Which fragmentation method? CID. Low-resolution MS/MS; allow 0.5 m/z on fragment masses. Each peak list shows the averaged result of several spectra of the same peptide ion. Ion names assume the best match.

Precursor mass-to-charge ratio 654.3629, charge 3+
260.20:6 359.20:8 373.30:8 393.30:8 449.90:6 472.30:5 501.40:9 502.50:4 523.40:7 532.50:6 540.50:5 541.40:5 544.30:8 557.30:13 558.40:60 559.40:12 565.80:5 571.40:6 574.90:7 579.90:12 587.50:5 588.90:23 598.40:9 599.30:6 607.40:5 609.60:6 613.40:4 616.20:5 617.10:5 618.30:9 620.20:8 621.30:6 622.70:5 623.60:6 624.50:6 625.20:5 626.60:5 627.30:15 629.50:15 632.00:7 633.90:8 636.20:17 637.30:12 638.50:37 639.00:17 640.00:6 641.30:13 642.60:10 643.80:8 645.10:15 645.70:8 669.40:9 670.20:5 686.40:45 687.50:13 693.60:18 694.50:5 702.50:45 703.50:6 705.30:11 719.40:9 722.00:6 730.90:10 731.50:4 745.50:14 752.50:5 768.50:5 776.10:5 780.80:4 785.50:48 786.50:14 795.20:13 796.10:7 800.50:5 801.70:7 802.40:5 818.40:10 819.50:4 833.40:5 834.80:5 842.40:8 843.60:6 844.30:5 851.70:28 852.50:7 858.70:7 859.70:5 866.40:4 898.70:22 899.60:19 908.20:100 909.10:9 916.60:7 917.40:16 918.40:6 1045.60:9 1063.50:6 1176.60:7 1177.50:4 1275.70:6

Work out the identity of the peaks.
y2 +LK 260.20, y3 +L 373.30, y4 +Q 501.40, y5 +G 558.40, y6 +Q 686.40, y7 +V 785.50, y8 +L 898.70, y9 +F 1045.60, b3 +TEK 359.20, b5 +PT 557.30, b8 +PFD 916.60, b9 +F 1063.50, b10 +L 1176.60, b10²⁺ 588.90, b11 +V 1275.70, b11²⁺ 638.50, b12²⁺ +Q 702.50, b13²⁺ +G 730.90, b14²⁺ +Q 795.20, b15²⁺ +L 851.70, b16²⁺ +L 908.20, y6-NH3 669.40, y7-NH3 768.50, b10-H2O²⁺ 579.90, b11-H2O²⁺ 629.50, b12-H2O²⁺ 693.60, y5 M+1 559.40, y6 M+1 687.50, y7 M+1 786.50, b10 M+1 1177.50

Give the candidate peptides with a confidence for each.
- TEKPTPFDFLVQGQLLK (99%)

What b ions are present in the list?
b3, b5, b8, b9, b10, b11, b12, b13, b14, b15 and b16.

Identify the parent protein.
Ribosome biogenesis protein ytm1 (ytm1, Q9URY0), residues 50 to 66.

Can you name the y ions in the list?
y2, y3, y4, y5, y6, y7, y8 and y9.